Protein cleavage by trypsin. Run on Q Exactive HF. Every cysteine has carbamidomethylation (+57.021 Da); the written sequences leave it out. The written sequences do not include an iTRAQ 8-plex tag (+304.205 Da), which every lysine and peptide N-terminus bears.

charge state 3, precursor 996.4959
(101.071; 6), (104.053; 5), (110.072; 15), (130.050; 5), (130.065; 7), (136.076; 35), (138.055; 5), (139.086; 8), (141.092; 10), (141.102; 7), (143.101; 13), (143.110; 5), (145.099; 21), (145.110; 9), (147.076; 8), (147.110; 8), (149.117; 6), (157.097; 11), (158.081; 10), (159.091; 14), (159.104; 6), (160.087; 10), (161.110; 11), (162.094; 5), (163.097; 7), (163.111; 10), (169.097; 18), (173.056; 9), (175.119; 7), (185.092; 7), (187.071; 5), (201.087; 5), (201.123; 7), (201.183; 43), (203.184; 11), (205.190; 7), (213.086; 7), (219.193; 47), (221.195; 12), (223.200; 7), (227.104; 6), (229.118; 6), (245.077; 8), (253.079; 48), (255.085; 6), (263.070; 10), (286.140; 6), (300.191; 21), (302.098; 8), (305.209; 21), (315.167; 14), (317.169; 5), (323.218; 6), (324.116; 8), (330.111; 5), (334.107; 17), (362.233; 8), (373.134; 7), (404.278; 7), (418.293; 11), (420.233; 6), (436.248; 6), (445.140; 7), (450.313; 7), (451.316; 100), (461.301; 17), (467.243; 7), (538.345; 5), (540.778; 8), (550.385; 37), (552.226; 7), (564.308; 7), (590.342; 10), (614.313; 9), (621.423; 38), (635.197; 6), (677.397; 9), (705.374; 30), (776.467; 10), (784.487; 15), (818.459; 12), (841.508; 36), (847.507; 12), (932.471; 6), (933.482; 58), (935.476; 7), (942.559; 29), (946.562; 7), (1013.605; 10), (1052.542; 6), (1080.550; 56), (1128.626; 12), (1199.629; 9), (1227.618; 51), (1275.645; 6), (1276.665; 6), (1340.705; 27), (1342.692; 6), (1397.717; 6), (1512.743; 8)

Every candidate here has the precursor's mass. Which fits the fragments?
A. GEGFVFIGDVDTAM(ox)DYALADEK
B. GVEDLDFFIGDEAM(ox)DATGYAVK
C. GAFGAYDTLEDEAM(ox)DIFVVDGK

Option B.

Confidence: firm
Ions assigned:
imm. M	104.053
imm. Y	136.076
internal-GD	173.056
internal-DA	187.071
internal-EA	201.087
internal-VE-CO	201.123
internal-VE	229.118
internal-ED	245.077
internal-M(ox)D	263.070
internal-IGD	286.140
internal-GDE	302.098
tag ion	305.209
internal-AM(ox)D	334.107
b1	362.233
internal-GDEA	373.134
y1	451.316
b2	461.301
y2	550.385
b3	590.342
y3	621.423
b4	705.374
y4	784.487
b5	818.459
y5	841.508
b6	933.482
y6	942.559
y7	1013.605
b7	1080.550
y8	1128.626
a8	1199.629
b8	1227.618
y9	1275.645
b9	1340.705
b10	1397.717
b11	1512.743